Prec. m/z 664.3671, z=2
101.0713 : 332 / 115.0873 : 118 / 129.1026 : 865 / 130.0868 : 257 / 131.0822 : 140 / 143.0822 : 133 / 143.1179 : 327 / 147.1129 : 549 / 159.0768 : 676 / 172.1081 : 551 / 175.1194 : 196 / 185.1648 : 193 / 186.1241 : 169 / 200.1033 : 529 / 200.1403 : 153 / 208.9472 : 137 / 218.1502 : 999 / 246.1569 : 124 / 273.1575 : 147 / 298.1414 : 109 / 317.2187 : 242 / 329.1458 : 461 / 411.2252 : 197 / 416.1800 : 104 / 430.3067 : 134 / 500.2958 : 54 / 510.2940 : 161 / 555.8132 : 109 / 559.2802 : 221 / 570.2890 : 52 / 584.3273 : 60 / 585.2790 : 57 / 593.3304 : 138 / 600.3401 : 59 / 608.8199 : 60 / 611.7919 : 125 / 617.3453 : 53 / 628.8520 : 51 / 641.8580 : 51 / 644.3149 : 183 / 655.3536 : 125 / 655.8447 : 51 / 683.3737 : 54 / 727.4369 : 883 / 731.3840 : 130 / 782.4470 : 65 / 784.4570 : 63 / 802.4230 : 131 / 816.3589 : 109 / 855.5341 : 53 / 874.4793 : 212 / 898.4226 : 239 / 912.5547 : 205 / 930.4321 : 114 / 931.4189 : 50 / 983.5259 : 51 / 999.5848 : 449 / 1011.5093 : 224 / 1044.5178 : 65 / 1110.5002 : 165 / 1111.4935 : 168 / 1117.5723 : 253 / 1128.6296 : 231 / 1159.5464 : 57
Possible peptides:
- (cam)-AAESGKPAEIVAK (moderate)
- AAE(cam)SGKPAEIVAK (very low)
Too few site-determining ions to place the modification firmly.
Measured neutral mass: 1326.720 Da
Fragment matches (top candidate): 147.11 y1; 218.15 y2; 317.22 y3; 430.31 y4; 727.44 y7; 855.53 y8; 912.55 y9; 999.58 y10; 500.30 y10^2+; 1128.63 y11; 600.34 y12^2+; 200.10 b2; 329.15 b3; 416.18 b4; 898.42 b9; 1011.51 b10; 129.10 y1-H2O; 130.09 y1-NH3; 200.14 y2-H2O; 555.81 y11-H2O^2+; 101.07 a1; 172.11 a2; 655.35 precursor-H2O^2+; 186.12 internal GK; 273.16 internal SGK; 298.14 internal PAE; 411.23 internal PAEI; 510.29 internal PAEIV

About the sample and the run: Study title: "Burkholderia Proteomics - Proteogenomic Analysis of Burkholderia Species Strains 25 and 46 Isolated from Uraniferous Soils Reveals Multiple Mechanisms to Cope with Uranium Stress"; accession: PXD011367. The sample comes from Burkholderia sp. H5.7(2011). Experimental condition: strain: SRS-46; genome: SAMN08567954; material: cells; treatment: uranyl nitrate; dose: 1000 µM uranium; time: 1 day; medium: 4 M medium with 0.04% yeast extract. Proteolysis: trypsin. The instrument was Q Exactive.